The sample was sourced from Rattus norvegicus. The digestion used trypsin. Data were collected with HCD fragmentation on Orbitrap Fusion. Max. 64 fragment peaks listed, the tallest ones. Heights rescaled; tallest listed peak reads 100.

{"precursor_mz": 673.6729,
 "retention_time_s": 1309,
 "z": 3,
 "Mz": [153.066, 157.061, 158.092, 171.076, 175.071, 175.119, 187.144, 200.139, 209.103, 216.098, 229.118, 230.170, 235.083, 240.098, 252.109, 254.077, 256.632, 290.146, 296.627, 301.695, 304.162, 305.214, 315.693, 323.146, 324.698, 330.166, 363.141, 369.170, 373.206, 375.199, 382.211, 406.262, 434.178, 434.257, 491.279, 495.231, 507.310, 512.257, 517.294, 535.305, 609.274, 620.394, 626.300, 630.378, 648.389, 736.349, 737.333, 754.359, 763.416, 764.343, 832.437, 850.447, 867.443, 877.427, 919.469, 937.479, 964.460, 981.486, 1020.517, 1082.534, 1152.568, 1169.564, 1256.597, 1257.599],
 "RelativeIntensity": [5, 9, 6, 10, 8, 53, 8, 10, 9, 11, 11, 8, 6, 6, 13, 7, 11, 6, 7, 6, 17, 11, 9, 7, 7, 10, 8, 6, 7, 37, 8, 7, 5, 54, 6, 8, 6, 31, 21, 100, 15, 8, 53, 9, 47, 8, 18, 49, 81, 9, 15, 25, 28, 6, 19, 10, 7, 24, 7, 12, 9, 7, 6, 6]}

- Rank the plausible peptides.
  (+304.21)-ETLDSSTNLQNHAER, 99%

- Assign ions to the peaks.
  157.06 is internal-SS-H2O, 158.09 is y1-NH3, 175.07 is internal-SS, 175.12 is y1, 209.10 is internal-HA, 216.10 is internal-TN, 229.12 is internal-LD, 252.11 is internal-NH, 256.63 is y4 2+, 304.16 is y2, 305.21 is whole tag, 323.15 is internal-NHA, 330.17 is internal-TLD, 369.17 is y6-NH3 2+, 375.20 is y3, 406.26 is a1, 434.26 is b1, 495.23 is y4-NH3, 507.31 is a2, 512.26 is y4, 517.29 is b2-H2O, 535.31 is b2, 609.27 is y5-NH3, 620.39 is a3, 626.30 is y5, 630.38 is b3-H2O, 648.39 is b3, 736.35 is y6-H2O, 737.33 is y6-NH3, 754.36 is y6, 763.42 is b4, 832.44 is b5-H2O, 850.45 is b5, 867.44 is y7, 919.47 is b6-H2O, 937.48 is b6, 964.46 is y8-NH3, 981.49 is y8, 1020.52 is b7-H2O, 1082.53 is y9, 1152.57 is b8, 1169.56 is y10, 1256.60 is y11, 1257.60 is y11 iso1